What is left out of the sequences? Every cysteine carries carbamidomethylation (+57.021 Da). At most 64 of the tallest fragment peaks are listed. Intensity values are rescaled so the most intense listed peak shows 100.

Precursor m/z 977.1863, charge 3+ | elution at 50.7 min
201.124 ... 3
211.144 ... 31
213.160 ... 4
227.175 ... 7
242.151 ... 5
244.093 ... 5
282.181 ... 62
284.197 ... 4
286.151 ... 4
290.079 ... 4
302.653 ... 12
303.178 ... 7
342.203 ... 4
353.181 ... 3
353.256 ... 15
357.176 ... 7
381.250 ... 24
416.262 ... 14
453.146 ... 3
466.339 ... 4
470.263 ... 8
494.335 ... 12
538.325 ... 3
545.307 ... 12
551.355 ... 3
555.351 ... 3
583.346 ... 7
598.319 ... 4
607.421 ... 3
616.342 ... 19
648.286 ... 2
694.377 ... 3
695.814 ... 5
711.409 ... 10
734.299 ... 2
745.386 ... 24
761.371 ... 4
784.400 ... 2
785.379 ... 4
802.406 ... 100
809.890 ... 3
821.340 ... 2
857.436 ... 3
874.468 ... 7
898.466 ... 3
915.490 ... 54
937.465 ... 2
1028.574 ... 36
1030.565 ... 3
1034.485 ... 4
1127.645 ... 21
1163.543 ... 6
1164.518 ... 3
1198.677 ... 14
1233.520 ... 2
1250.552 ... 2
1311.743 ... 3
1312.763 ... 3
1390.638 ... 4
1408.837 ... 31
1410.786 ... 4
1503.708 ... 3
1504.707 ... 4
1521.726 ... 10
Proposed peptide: LLDQLQYCESTGIPLAVLIGEAELQR
Confidence in the match: very high, 99%
Molecular formula: C129H213N33O42S
Calculated monoisotopic mass: 2928.5267 Da
Precursor error: +3.6 ppm
Intensity explained: 82%
Bonds covered: 18 of 25
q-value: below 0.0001
Protein: histidine--tRNA ligase (EmuJ_001008100, A0A068YCT0)
Residues: 489-514
Organism: Echinococcus multilocularis
Observed mass: 2928.537 Da
Identified fragments:
y_7 802.406
internal PLA 282.181
y_8 915.490
y_9 1028.574
internal IP 211.144
y_6 745.386
internal GIPL 381.250
y_10 1127.645
y_5 616.342
y_3 416.262
y_11 1198.677
internal PLAVL 494.335
y_4 545.307
b_6 711.409
b_13 1521.726
b_4 470.263
y_2 303.178
b_7 874.468
b_2 227.175
internal LDQ 357.176
b_5 583.346
b_9 1163.543
internal QL 242.151
internal DQ 244.093
b_12-H2O 1390.638
b_3 342.203
b_13-NH3 1504.707
y_7-NH3 785.379
internal LAV 284.197
y_2-NH3 286.151
internal CE 290.079
internal VL 213.160
b_7-NH3 857.436
a_5 555.351
b_6-NH3 694.377
internal PLAVLI 607.421
y_8-NH3 898.466
b_13-H2O 1503.708
internal YCE 453.146
y_7-H2O 784.400

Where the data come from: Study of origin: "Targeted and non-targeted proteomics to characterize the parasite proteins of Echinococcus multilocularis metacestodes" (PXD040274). The analysed material came from Echinococcus multilocularis. Sample details: material: metacestode vesicle tissue; method: nanoLC C18, Q Exactive, data-dependent label-free. The peptides come from proteins digested with trypsin. The experiment used HCD for fragmentation.